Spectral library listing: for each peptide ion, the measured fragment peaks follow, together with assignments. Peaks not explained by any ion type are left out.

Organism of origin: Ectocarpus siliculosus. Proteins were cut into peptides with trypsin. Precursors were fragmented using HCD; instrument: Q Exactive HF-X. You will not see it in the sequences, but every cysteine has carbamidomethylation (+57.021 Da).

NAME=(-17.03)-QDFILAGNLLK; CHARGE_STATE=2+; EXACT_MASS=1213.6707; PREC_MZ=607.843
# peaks
(84.045,4) <a1>
(84.081,10) <Imm-K-NH3>
(86.097,100) <Imm-L/I>
(101.071,3) <Imm-Q>
(120.081,45) <Imm-F>
(129.102,15) <y1-H2O>
(130.087,7) <y1-NH3>
(147.113,17) <y1>
(172.071,3) <int. GN>
(199.181,6) <int. IL-CO>
(227.176,4) <int. IL>
(233.166,8) <int. FI-CO>
(243.110,6) <int. AGN>
(260.197,10) <y2>
(261.158,5) <int. FI>
(285.157,10) <int. GNL>
(346.142,8) <a3>
(356.191,13) <int. LAGN>
(374.133,15) <b3>
(459.222,29) <a4>
(487.219,26) <b4>
(544.345,25) <y5>
(598.355,3) <y6-NH3>
(600.303,4) <b5>
(615.381,44) <y6>
(728.466,55) <y7>
Estimated confidence: 0.99